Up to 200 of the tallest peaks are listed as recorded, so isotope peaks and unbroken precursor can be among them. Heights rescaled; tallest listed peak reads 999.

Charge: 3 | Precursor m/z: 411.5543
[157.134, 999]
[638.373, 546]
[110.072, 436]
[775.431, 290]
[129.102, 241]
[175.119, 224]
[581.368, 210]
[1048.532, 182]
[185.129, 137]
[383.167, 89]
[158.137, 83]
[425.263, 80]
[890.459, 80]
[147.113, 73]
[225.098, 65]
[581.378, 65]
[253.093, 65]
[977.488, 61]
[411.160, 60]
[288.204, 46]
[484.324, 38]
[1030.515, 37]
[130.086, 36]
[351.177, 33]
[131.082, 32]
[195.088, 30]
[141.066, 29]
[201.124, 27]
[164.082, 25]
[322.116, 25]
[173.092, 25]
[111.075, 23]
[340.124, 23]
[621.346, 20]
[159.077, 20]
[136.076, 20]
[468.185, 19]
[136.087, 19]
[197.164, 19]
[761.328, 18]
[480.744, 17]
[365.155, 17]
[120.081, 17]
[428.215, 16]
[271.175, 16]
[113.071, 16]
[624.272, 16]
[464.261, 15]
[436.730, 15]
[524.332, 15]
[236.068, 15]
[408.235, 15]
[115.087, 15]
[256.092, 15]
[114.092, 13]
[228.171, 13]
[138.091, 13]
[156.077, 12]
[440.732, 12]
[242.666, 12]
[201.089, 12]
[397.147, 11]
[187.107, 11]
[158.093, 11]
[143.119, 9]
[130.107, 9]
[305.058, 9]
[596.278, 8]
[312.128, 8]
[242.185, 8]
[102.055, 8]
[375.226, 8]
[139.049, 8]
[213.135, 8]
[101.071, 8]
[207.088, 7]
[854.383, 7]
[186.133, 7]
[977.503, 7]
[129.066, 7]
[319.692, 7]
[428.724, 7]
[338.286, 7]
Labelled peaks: y1 175.119; y2 288.204; y3 425.263; y3^2 213.135; y4 524.332; y6 638.373; y6^2 319.692; y7 775.431; y8 890.459; y9 977.488; y10 1048.532; b2 185.129; y1-NH3 158.093; y2-NH3 271.175; y3-NH3 408.235; y6-NH3 621.346; y8-H2O^2 436.730; y10-H2O 1030.515; a2 157.134; a3 228.171; int AS-CO 131.082; int AS-H2O 141.066; int AS 159.077; int HG 195.088; int DH-CO 225.098; int DH 253.093; int SDH-H2O 322.116; int SDH 340.124; int HGGV 351.177; int SDHG 397.147; int ASDH 411.160; imm. H 110.072; imm. H iso1 111.075; a2 iso1 158.137; b2 iso1 186.133
First choice: AIASDHGGVHIR (near certain)
Matched intensity: 74%
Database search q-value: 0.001
Measured neutral mass: 1231.641 Da

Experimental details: The analysed material came from Bacillus subtilis subsp. subtilis str. 168. Sample details: strain: 168. Cleaved with trypsin. MS/MS acquired on Q Exactive.